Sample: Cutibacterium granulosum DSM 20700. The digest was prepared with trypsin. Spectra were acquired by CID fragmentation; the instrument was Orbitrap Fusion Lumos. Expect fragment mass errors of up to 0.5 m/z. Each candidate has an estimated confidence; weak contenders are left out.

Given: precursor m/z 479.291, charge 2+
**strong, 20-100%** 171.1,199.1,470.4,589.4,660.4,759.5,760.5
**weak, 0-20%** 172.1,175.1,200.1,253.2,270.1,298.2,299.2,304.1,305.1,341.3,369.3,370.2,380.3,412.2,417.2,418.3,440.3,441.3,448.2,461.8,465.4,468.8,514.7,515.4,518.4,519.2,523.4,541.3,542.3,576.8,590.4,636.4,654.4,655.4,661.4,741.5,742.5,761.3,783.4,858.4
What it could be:
#1 VVVAATLER (confidence 0.99)
Molecular formula: C42H76N12O13
Monoisotopic mass: 956.5655 Da
Share of listed intensity explained: 93%
Bonds covered: 7 of 8
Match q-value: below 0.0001
Protein: Ribosome-binding factor A (rbfA, U1GEY0)
Location: 17-25
Protein's organism: Cutibacterium granulosum
Order not shown by the fragments: none
Ion assignments: 175.1 y1, 304.1 y2, 417.2 y3, 518.4 y4, 589.4 y5, 660.4 y6, 759.5 y7, 380.3 y7++, 199.1 b2, 298.2 b3, 369.3 b4, 440.3 b5, 541.3 b6, 654.4 b7, 783.4 b8, 741.5 y7-H2O, 636.4 b7-H2O, 171.1 a2, 341.3 a4, 412.2 a5, 470.4 parent-H2O++, 370.2 b4 M+1, 418.3 y3 M+1, 441.3 b5 M+1, 519.2 y4 M+1, 542.3 b6 M+1, 590.4 y5 M+1, 655.4 b7 M+1, 661.4 y6 M+1, 742.5 y7-H2O M+1, 760.5 y7 M+1